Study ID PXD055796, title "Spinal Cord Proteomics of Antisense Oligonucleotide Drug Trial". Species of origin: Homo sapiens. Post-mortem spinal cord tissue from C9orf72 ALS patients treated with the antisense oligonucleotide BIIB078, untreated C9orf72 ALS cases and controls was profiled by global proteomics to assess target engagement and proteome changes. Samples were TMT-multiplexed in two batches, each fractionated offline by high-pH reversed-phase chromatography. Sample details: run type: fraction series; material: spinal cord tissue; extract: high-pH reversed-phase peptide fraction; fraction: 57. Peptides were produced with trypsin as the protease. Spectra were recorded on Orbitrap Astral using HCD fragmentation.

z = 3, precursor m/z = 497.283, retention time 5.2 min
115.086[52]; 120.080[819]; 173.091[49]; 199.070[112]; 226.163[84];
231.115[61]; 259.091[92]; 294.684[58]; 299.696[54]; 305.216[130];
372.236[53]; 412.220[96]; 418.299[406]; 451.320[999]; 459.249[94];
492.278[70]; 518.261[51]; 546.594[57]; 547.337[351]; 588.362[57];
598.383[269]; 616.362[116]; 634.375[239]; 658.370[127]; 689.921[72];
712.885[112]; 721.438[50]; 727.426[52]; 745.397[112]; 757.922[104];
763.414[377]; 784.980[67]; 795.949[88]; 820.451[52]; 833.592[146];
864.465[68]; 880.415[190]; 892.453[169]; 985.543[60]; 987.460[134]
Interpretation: [+304.2071]-IESEEFK[+304.2071], probability 98%
Elemental formula: C55[13C]14H110N10[15N]4O21
Monoisotopic mass: 1488.8321 Da
Bond coverage: 6 of 6
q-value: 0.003
Neutral mass: 1488.827 Da
Fragment ions:
115.086[52] none; 120.080[819] immonium F; 173.091[49] none; 199.070[112] none; 226.163[84] y1++;
231.115[61] none; 259.091[92] internal EE; 294.684[58] none; 299.696[54] y2++; 305.216[130] none;
372.236[53] none; 412.220[96] none; 418.299[406] b1+; 451.320[999] y1+; 459.249[94] none;
492.278[70] none; 518.261[51] none; 546.594[57] none; 547.337[351] b2+; 588.362[57] none;
598.383[269] y2+; 616.362[116] b3-H2O+; 634.375[239] b3+; 658.370[127] none; 689.921[72] none;
712.885[112] none; 721.438[50] none; 727.426[52] y3+; 745.397[112] b4-H2O+; 757.922[104] none;
763.414[377] b4+; 784.980[67] none; 795.949[88] none; 820.451[52] none; 833.592[146] none;
864.465[68] a5+; 880.415[190] none; 892.453[169] b5+; 985.543[60] none; 987.460[134] none